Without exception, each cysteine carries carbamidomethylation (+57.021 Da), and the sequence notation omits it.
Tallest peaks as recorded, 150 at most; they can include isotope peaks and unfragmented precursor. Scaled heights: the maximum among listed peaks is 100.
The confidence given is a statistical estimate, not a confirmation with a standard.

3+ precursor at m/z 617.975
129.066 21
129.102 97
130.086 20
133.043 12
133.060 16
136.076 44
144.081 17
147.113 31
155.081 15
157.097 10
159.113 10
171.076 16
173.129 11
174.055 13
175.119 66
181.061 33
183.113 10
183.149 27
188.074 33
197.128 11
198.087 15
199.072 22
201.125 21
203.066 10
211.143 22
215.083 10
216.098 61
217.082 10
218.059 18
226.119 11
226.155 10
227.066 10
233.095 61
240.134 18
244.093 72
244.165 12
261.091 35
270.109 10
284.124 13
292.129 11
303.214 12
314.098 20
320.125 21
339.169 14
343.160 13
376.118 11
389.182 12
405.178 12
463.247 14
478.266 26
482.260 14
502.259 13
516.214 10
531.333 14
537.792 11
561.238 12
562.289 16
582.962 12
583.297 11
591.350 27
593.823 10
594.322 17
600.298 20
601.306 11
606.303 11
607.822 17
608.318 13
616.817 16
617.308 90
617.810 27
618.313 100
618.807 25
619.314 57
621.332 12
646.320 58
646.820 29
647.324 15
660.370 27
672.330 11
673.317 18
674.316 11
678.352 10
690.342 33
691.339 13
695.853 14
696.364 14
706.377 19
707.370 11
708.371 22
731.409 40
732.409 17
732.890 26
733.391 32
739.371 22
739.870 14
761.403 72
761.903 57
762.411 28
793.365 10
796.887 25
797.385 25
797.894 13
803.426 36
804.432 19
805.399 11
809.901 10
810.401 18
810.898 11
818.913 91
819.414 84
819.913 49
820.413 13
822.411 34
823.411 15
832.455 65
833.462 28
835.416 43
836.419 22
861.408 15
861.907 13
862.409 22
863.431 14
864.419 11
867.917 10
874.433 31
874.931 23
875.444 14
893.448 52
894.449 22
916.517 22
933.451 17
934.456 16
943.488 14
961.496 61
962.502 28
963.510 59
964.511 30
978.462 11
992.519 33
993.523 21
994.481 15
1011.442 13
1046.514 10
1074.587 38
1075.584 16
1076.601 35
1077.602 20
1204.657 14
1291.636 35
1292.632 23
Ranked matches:
1. SQDGPYQIKEDITTTR (prob. 99%)
Modified residues: none
Theoretical neutral mass: 1850.9010 Da
Neutral mass: 1850.903 Da
Fragment matches: Y immonium (136.076), y1 (175.119), b2-18 (198.087), b2-17 (199.072), b2 (216.098), int(DGP) (270.109), b3-17 (314.098), int(PYQ) (389.182), y4 (478.266), y8^2 (482.260), y5 (591.350), y10-18^2 (593.823), y10-17^2 (594.322), y6 (706.377), y12^2 (732.890), y12^2+i (733.391), y13^2 (761.403), y13^2+i (761.903), y13^2+2i (762.411), y14-18^2 (809.901), y14-17^2 (810.401), y14-17^2+i (810.898), y14^2 (818.913), y14^2+i (819.414), y14^2+2i (819.913), y14^2+3i (820.413), y7 (835.416), y7+i (836.419), y15-17^2 (874.433), y15-17^2+i (874.931), y8 (963.510), y8+i (964.511), y9 (1076.601), y9+i (1077.602), y10 (1204.657)

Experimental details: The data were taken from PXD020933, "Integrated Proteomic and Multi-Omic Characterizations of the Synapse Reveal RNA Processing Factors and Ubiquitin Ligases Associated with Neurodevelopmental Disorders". Species in the dataset: Homo sapiens and Mus musculus. The study maps the composition of the excitatory synapse by proteomics of postsynaptic density (PSD) preparations from human iPSC-derived induced neurons and third-trimester fetal human cortex. It also maps the interactors of the neurodevelopmental disorder proteins CUL3 and DDX3X by immunoprecipitation from adult mouse cortex, with IgG as control. Experimental condition: strain: hiPSC-derived induced neurons; material: induced neurons; time: 3 weeks; extract: postsynaptic density fraction. The peptides come from proteins digested with trypsin. The instrument in this experiment was Q Exactive; ions were fragmented by HCD.